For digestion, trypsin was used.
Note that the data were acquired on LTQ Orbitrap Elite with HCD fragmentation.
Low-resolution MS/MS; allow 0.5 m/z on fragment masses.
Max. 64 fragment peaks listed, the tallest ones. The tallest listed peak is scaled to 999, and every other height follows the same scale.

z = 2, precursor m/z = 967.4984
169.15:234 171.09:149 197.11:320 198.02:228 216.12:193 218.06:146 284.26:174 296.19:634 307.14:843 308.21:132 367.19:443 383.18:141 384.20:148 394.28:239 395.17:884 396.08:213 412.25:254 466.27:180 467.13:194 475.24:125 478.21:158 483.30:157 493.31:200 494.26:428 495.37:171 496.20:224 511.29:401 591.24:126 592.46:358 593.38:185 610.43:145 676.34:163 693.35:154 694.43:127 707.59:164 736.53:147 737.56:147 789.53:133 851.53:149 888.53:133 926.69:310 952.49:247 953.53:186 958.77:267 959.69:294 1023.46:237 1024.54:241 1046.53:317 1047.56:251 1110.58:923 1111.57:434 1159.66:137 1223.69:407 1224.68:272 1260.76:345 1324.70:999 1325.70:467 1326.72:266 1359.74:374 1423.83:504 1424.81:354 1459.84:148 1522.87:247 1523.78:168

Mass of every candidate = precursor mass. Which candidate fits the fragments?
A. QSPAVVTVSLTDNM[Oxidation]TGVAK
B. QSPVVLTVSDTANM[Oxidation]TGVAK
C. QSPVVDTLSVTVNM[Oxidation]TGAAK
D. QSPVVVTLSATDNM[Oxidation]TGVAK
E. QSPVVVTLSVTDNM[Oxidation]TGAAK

D, that is, QSPVVVTLSATDNM[Oxidation]TGVAK. Number of matched b and y ions: 9 for A, 11 for B, 6 for C, 16 for D and 12 for E.

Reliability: very high, 99%
Identified fragments: 216.12 b2; 218.06 y2; 296.19 b3-NH3; 384.20 a4; 394.28 b4-H2O; 395.17 b4-NH3; 396.08 b4-NH3 M+1; 412.25 b4; 475.24 y5; 483.30 a5; 493.31 b5-H2O; 494.26 b5-NH3; 495.37 b5-NH3 M+1; 511.29 b5; 592.46 b6-H2O; 610.43 b6; 736.53 y7; 851.53 y8; 952.49 y9; 953.53 y9 M+1; 958.77 precursor-H2O^2+; 1023.46 y10; 1110.58 y11; 1111.57 y11 M+1; 1223.69 y12; 1224.68 y12 M+1; 1324.70 y13; 1325.70 y13 M+1; 1423.83 y14; 1424.81 y14 M+1; 1459.84 b14; 1522.87 y15; 1523.78 y15 M+1